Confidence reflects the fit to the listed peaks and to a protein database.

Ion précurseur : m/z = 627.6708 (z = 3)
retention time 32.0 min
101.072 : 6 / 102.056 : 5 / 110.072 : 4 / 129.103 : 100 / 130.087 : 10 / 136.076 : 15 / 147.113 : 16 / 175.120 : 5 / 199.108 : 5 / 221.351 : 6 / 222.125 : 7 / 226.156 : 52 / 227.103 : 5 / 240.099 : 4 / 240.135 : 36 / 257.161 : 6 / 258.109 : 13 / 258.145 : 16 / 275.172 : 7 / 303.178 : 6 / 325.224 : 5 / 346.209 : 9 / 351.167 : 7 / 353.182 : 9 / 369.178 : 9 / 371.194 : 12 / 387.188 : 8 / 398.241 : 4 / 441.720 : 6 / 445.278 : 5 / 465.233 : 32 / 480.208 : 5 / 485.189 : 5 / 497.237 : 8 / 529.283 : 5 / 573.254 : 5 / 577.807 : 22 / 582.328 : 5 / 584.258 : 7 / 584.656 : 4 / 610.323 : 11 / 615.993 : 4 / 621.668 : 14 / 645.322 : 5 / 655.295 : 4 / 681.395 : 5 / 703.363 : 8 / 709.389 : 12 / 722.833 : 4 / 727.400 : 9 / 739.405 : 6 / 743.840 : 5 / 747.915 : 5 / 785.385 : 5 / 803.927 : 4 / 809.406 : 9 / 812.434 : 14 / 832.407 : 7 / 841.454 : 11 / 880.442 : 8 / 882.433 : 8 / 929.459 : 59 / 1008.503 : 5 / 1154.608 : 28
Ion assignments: 147.113 y1 +K, 275.172 y2 +Q, 346.209 y3 +A, 445.278 y4 +V, 703.363 y6 +EE, 832.407 y7 +E, 929.459 y8 +P, 465.233 y8(2+), 529.283 y9(2+) +K, 1154.608 y10 +P, 577.807 y10(2+), 747.915 y13(2+) +QIV, 812.434 y14(2+) +E, 584.656 y15(3+) +K, 258.145 b2 +EK, 387.188 b3 +E, 727.400 b6 +QIV, 803.927 b14(2+), 129.103 y1-H2O, 130.087 y1-NH3, 257.161 y2-H2O, 739.405 y13-NH3(2+), 240.135 b2-H2O, 369.178 b3-H2O, 497.237 b4-H2O, 610.323 b5-H2O, 709.389 b6-H2O, 102.056 a1, 621.668 prec-H2O(3+), 199.108 int PE-CO, 226.156 int PK, 227.103 int PE, 240.099 int EQ-H2O, 258.109 int EQ, 325.224 int VPK, 353.182 int EQI-H2O, 371.194 int EQI, 485.189 int PEEE, 584.258 int PEEEV, 655.295 int PEEEVA, 101.072 immonium Q
Putative peptide: EKEQIVPKPEEEVAQK, secure, 99%
Modified residues: none | Elemental formula: C82H137N21O29 | Share of listed intensity explained: 81% | Source protein: Large ribosomal subunit protein uL22 (RPL17, P18621) | Location: 152-167 | Taxon: Homo sapiens | Observed mass: 1879.991 Da | Order taken from the database: Q4-V6

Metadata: In terms of species, the sample is from Homo sapiens. Fragmentation | HCD.